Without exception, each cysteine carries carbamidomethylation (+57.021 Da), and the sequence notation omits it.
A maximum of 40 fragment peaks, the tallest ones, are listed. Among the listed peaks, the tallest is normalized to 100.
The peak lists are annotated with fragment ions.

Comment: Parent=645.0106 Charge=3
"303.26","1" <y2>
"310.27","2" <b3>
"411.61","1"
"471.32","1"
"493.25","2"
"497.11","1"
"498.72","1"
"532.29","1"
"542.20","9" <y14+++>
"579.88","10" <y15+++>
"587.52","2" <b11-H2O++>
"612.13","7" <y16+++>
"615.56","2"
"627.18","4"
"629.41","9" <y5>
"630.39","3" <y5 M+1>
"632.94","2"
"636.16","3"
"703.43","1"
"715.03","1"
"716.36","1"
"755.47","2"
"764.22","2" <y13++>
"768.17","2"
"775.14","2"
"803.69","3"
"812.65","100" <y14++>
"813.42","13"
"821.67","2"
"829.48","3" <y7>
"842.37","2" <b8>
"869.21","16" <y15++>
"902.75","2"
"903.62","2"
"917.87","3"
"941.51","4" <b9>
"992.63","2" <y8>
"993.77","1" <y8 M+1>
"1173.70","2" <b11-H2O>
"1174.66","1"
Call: VPIPSGQYVYSLPNDRK
Posterior probability: 99%
Modified residues: none; Elemental formula: C88H137N23O26; Monoisotopic mass: 1932.0105 Da; Precursor error: -0.3 ppm; Share of listed intensity explained: 76%; Bonds covered: 9 of 16; Precursor neutral mass: 1932.010 Da; Order taken from the database: S5-Y8, S11-L12, P13-D15, R16-K17

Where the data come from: This one is from Staphylococcus aureus subsp. aureus str. Newman. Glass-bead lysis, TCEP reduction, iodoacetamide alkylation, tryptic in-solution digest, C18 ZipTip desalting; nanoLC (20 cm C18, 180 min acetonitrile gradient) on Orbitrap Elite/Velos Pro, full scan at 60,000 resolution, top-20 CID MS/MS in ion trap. Digestion protease: trypsin. MS2 resolution: low (0.5 m/z tolerance).